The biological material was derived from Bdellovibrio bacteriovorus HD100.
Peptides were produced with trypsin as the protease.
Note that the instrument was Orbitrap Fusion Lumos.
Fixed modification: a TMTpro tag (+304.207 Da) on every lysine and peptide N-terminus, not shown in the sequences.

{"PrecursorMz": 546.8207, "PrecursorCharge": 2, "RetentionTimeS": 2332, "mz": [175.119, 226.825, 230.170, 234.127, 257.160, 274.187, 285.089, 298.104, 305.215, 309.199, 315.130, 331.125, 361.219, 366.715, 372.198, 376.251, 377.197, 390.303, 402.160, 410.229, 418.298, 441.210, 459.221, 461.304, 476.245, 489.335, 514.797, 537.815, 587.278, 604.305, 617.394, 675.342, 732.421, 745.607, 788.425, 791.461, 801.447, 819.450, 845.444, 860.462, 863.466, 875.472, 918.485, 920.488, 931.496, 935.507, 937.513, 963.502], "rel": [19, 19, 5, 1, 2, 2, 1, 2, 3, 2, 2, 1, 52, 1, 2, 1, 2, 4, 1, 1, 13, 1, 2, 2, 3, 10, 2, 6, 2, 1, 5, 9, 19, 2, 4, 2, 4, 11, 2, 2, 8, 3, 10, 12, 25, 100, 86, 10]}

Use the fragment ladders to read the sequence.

The precursor appears at m/z 546.8207 with charge 2+; its neutral mass is 1091.627 Da.

y series, C-terminal end first, starting from the mass of water plus a proton (19.018):
y1 175.119: +156.101 = R
y2 274.187: +99.068 = V
y3 361.219: +87.032 = S
y4 476.245: +115.026 = D
y5 604.305: +128.060 = Q
y6 675.342: +71.037 = A
Mass difference, last y ion to MH+: 417.29 = L/I with the terminal +304.21

b series, N-terminal residue first, counted from a proton (1.007):
b1 418.298: +417.291 = L/I with the terminal +304.21
b2 489.335: +71.037 = A
b3 617.394: +128.059 = Q
b4 732.421: +115.027 = D
b5 819.450: +87.029 = S
From the final b ion to the full peptide (MH+, water subtracted): 255.17 = a gap, perhaps R + V

For the matched peptide, LAQDSVR, the calculated mass is 1091.626 Da. The masses do not tell L from I, so that choice is not read from the ladders.

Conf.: very high, 99%
What each peak is: 361.22 y3, 732.42 b4, 175.12 y1, 418.30 b1, 819.45 b5, 489.34 b2, 675.34 y6, 537.82 precursor-18^2+, 617.39 b3, 390.30 a1, 801.45 b5-18, 305.22 tag ion, 476.25 y4, 274.19 y2, 315.13 AQD internal, 257.16 y2-17, 459.22 y4-17, 587.28 y5-17, 791.46 a5, 402.16 AQDS internal, 604.31 y5, 331.13 QDS internal